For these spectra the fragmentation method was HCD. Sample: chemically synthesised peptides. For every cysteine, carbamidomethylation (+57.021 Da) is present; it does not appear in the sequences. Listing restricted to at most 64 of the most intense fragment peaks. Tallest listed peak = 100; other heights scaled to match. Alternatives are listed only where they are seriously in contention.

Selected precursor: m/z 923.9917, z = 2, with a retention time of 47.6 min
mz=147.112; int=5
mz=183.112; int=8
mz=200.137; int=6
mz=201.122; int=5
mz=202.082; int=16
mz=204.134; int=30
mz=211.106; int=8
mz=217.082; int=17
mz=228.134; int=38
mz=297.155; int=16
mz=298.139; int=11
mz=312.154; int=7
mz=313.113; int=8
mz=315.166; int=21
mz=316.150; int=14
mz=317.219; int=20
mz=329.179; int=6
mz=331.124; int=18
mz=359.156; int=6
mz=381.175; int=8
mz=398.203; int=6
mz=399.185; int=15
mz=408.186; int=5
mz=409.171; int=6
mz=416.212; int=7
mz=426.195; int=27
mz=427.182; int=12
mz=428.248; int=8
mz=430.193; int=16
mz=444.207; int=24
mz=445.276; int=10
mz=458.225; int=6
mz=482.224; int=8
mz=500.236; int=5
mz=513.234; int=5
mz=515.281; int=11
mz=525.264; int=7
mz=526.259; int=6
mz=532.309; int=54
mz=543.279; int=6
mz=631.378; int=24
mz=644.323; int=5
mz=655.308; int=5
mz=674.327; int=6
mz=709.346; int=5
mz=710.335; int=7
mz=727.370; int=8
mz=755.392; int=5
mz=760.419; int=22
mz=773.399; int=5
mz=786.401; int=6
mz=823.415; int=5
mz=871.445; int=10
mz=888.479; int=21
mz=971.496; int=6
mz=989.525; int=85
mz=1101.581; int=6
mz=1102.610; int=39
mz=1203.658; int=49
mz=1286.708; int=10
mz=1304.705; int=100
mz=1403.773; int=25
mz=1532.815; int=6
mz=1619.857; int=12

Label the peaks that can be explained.
y1+ +K (147.112), y2+ +G (204.134), y3+ +L (317.219), y4+ +Q (445.276), y5+ +S (532.309), y6+ +V (631.378), y7+ +E (760.419), y8+ +Q (888.479), y9+ +T (989.525), y10+ +L (1102.610), y11+ +T (1203.658), y12+ +T (1304.705), y13+ +V (1403.773), y14+ +E (1532.815), y15+ +S (1619.857), b2+ +LN (228.134), b3+ +S (315.166), b4+ +E (444.207), b5+ +V (543.279), b6+ +T (644.323), y4-NH3+ (428.248), y5-NH3+ (515.281), y8-NH3+ (871.445), b2-NH3+ (211.106), b3-H2O+ (297.155), b3-NH3+ (298.139), b4-H2O+ (426.195), b4-NH3+ (427.182), b5-H2O+ (525.264), a2+ (200.137), a4+ (416.212), internal VT-H2O (183.112), internal VT (201.122), internal NS (202.082), internal SE (217.082), internal NSE-H2O (313.113), internal SEV (316.150), internal NSE (331.124), internal TQE (359.156), internal NSEV (430.193), internal TQEV (458.225)

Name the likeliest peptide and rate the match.
LNSEVTTLTQEVSQLGK - secure, 99%

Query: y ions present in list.
y1, y2, y3, y4, y5, y6, y7, y8, y9, y10, y11, y12, y13, y14 and y15.

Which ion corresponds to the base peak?
The m/z 1304.705 peak is y12+, meaning the last 12 residues (TTLTQEVSQLGK), charge 1+.

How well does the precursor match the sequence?
The m/z should be 923.9915 in theory, so the error is +0.3 ppm.

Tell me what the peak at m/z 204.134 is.
The signal at m/z 204.134 corresponds to y2+, namely the last 2 residues (GK), charge 1+.